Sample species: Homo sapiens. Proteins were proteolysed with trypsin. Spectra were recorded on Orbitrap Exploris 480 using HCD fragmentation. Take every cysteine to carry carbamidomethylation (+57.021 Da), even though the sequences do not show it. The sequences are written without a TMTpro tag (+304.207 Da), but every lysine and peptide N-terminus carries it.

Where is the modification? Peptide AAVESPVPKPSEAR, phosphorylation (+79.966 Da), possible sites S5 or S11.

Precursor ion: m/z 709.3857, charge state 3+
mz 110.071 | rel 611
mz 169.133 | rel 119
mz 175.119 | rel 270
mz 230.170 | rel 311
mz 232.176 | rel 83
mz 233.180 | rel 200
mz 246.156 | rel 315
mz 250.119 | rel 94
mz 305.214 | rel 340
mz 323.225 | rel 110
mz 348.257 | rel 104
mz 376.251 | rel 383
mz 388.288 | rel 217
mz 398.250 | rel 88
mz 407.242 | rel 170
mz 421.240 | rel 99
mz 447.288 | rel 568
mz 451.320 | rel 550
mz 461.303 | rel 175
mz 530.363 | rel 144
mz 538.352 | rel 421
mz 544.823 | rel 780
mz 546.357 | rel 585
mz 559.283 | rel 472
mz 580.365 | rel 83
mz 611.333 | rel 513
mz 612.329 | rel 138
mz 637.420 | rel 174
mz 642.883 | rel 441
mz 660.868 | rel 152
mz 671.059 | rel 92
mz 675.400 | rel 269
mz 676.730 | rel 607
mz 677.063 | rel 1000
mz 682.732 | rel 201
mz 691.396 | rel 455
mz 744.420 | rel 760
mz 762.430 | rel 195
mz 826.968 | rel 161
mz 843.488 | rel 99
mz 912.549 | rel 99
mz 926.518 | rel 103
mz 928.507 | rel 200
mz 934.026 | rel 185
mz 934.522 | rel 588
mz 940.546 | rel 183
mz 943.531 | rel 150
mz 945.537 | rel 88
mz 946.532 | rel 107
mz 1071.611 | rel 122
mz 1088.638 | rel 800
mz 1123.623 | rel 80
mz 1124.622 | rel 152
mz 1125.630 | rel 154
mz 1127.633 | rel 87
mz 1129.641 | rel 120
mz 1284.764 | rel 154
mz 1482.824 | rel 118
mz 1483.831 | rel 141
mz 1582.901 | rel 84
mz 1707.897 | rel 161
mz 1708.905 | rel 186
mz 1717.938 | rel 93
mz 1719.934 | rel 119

The peptide is AAVES[Phospho]PVPKPSEAR; the site is S5. There is a fit between y7++ at 544.823, y5 at 559.283 and y7 at 1088.638 and S5, and none between y7++ at 544.823, y5 at 559.283 and y7 at 1088.638 and S11.

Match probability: 99%
Peaks accounted for: 175.119 y1 +R | 246.156 y2 +A | 559.283 y5 +PSE | 1088.638 y7 +PK | 544.823 y7++ | 1284.764 y9 +PV | 642.883 y9++ | 376.251 b1 +A | 447.288 b2 +A | 546.357 b3 +V | 675.400 b4 +E | 1071.611 y7-NH3 | 1482.824 y11-H3PO4 | 826.968 y13-H3PO4++ | 744.420 b5-H3PO4 | 940.546 b7-H3PO4 | 348.257 a1 | 676.730 prec-H3PO4+++ | 530.363 internal-PK | 843.488 internal-PKPSE | 305.214 intact tag | 677.063 prec-H3PO4+++ M+1 | 1483.831 y11-H3PO4 M+1